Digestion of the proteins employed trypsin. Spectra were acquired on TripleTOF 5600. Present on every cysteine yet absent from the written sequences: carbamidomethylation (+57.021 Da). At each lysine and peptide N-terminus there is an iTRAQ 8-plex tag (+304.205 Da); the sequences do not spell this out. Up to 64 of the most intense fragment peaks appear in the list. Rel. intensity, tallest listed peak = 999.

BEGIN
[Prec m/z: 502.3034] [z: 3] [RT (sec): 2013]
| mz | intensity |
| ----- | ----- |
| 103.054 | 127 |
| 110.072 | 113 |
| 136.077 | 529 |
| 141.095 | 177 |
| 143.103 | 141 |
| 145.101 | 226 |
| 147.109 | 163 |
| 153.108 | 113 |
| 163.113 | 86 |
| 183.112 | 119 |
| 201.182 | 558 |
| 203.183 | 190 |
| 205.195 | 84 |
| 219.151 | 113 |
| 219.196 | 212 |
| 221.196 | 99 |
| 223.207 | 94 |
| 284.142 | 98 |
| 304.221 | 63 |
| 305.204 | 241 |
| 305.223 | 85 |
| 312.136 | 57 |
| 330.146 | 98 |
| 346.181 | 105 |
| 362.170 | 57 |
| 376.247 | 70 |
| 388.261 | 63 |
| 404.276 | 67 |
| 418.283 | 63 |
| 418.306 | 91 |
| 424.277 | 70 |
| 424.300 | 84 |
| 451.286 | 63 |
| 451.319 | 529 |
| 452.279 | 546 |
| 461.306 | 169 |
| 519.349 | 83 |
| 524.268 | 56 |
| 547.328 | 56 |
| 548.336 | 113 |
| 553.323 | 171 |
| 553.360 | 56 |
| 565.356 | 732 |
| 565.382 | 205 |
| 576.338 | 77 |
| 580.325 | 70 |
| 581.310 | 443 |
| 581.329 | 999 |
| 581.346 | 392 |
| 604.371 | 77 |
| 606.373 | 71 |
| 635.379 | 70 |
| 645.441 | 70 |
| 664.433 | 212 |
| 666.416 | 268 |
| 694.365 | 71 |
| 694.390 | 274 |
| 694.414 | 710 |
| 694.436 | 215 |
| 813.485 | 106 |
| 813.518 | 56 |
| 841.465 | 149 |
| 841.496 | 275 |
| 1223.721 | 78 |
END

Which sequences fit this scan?
FELFVNK (confidence 0.98)

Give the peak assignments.
451.319 y(1), 565.356 y(2), 664.433 y(3), 452.279 b(1), 581.329 b(2), 694.414 b(3), 841.465 b(4), 548.336 y(2)-NH3, 553.323 a(2), 666.416 a(3), 813.485 a(4)

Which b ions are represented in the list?
b1, b2, b3 and b4.

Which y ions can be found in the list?
y1, y2 and y3.